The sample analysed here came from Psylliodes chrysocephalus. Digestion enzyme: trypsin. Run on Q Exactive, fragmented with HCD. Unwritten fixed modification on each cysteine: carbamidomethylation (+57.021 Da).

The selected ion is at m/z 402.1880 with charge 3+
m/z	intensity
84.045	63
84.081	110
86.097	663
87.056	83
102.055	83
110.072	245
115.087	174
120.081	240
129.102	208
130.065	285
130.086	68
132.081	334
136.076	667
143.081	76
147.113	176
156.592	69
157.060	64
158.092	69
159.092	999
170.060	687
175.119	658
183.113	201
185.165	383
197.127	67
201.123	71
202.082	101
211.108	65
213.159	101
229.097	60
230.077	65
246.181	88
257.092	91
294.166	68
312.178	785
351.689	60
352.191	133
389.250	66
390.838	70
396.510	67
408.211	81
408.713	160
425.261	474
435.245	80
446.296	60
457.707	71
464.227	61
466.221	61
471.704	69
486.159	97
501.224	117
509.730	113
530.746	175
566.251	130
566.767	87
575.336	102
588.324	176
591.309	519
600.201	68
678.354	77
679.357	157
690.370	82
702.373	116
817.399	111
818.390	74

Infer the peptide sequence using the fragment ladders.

Taking the precursor at m/z 402.1880 with its charge of 3+, we get a neutral mass of 1203.542 Da.

y ladder as read from the C-terminus, with water plus a proton (19.018) as the base:
y1 175.119: +156.101 = R
y2 312.178: +137.059 = H
y3 425.261: +113.083 = L/I
y4 588.324: +163.063 = Y
y5 702.373: +114.049 = N
y6 817.399: +115.026 = D
Whole peptide (MH+) minus the last y ion: 387.15 = a gap of unknown composition

Sequence with mass gaps: [387.15]DNYLHR. Leu and Ile weigh the same, so both are written L.

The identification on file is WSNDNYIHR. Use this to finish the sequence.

WSN accounts for the 387.15 gap (calc. 387.154).
Its calculated mass is 1203.542 Da, and the precursor gives 1203.542.

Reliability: 0.99
Annotation: 159.092 [immonium W], 312.178 [y2], 136.076 [immonium Y], 86.097 [immonium L/I], 175.119 [y1], 425.261 [y3], 110.072 [immonium H], 588.324 [y4], 501.224 [y8-17^2], 702.373 [y5], 509.730 [y8^2], 817.399 [y6], 202.082 [int. SN], 486.159 [b4-17], 87.056 [immonium N], 457.707 [y7-17^2], 156.592 [y2^2], 158.092 [y1-17], 600.201 [b5-17], 294.166 [y2-18], 396.510 [precursor-17^3], 230.077 [int. ND], 466.221 [y7^2], 351.689 [y5^2]